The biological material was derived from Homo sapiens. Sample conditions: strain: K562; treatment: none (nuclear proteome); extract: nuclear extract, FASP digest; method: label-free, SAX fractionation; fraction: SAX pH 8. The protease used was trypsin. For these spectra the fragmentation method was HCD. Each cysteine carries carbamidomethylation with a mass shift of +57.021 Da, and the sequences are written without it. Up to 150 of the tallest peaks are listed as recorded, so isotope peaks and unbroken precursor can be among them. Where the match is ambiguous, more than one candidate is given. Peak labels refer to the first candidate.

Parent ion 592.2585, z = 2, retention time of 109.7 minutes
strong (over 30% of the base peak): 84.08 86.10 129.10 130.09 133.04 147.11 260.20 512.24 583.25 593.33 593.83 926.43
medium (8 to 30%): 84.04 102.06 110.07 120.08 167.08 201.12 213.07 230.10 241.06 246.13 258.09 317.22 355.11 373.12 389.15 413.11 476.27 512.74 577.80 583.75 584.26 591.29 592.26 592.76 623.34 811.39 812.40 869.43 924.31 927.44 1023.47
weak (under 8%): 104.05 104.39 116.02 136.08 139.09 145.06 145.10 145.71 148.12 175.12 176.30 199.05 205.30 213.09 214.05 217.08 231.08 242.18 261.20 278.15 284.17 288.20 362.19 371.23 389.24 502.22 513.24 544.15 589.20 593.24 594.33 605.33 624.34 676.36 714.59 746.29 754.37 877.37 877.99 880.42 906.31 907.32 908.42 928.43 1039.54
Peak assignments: y(1) 147.11; y(2) 260.20; y(3) 389.24; y(4) 476.27; y(5) 623.34; y(6) 754.37; y(7) 811.39; y(8) 926.43; y(9) 1023.47; y(9)(2+) 512.24; b(2) 258.09; b(3) 373.12; b(8) 924.31; y(1)-H2O 129.10; y(1)-NH3 130.09; y(2)-H2O 242.18; y(3)-H2O 371.23; y(5)-H2O 605.33; y(8)-H2O 908.42; b(3)-H2O 355.11; b(4)-NH3 413.11; b(5)-NH3 544.15; b(8)-H2O 906.31; a(1) 133.04; a(2) 230.10; precursor-H2O(2+) 583.25; precursor(2+) 592.26; int PN[Deamidated] 213.09; int SE 217.08; immonium E-H2O 84.04; immonium K-NH3 84.08; immonium L/I 86.10; immonium E 102.06; immonium M 104.05; immonium F 120.08; y(1)+i 148.12; y(2)+i 261.20; y(9)(2+)+i 512.74; y(9)(2+)+2i 513.24; precursor-H2O(2+)+i 583.75; precursor-H2O(2+)+2i 584.26; precursor(2+)+i 592.76; y(5)+i 624.34; y(7)+i 812.40; b(8)-H2O+i 907.32; y(8)+i 927.44
Suggested sequence: CPN[Deamidated]GMFSEIK, very high
Modifications: deamidation on N3
Chemical formula: C50H78N12O17S2
Precursor mass error: -2.1 ppm
Matched intensity: 70%
Backbone bonds with an ion: 9 of 9
Protein match: DNA ligase 3 (LIG3, P49916)
Organism: Homo sapiens
Neutral mass: 1182.502 Da